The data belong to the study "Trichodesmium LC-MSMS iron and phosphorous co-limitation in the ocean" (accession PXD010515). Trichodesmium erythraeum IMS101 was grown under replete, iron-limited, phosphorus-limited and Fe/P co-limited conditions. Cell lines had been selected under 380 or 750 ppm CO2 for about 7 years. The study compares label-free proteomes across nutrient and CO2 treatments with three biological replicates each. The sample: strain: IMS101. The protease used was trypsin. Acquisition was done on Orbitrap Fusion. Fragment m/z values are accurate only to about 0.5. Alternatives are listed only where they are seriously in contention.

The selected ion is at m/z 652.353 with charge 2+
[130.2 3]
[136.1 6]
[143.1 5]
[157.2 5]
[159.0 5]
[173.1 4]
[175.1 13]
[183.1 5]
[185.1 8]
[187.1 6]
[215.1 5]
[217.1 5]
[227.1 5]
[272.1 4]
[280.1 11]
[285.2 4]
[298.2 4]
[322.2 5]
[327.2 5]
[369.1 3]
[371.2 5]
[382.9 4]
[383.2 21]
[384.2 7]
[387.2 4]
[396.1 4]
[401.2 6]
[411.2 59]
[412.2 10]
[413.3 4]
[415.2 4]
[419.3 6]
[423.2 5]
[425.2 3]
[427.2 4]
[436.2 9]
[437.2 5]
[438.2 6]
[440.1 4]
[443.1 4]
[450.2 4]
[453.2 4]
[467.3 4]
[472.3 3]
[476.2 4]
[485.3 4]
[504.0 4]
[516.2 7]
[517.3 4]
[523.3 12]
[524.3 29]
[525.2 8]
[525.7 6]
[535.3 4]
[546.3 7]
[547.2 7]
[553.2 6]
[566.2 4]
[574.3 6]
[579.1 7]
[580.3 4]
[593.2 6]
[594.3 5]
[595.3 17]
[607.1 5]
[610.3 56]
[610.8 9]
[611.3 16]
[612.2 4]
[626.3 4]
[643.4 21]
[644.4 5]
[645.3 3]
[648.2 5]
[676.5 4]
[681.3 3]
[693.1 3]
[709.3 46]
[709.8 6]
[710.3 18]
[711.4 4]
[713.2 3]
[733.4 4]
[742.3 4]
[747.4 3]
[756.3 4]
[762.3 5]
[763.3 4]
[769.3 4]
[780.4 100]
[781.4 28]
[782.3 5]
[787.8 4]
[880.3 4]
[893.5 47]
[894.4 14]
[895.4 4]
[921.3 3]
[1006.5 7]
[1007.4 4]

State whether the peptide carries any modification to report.
Yes. Modification entry: cyclisation to pyroglutamate on the N-terminus.

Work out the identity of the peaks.
175.1 y1 +R, 436.2 y4 +GFG, 523.3 y5 +S, 610.3 y6 +S, 709.3 y7 +V, 780.4 y8 +A, 893.5 y9 +L, 1006.5 y10 +I, 411.2 b4, 524.3 b5 +L, 595.3 b6 +A, 215.1 y2-NH3, 593.2 y6-NH3, 280.1 b3-H2O, 676.5 b7-H2O, 383.2 a4, 643.4 prec-H2O 2+, 412.2 b4 isotope, 525.2 b5 isotope, 894.4 y9 isotope, 1007.4 y10 isotope

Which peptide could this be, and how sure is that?
(pyro)-QSVILAVSSGFGR
Est. probability: 99%

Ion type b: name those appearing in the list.
b4, b5 and b6.

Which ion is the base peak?
m/z 780.4 corresponds to y8, i.e. the last 8 residues (AVSSGFGR), charge 1+.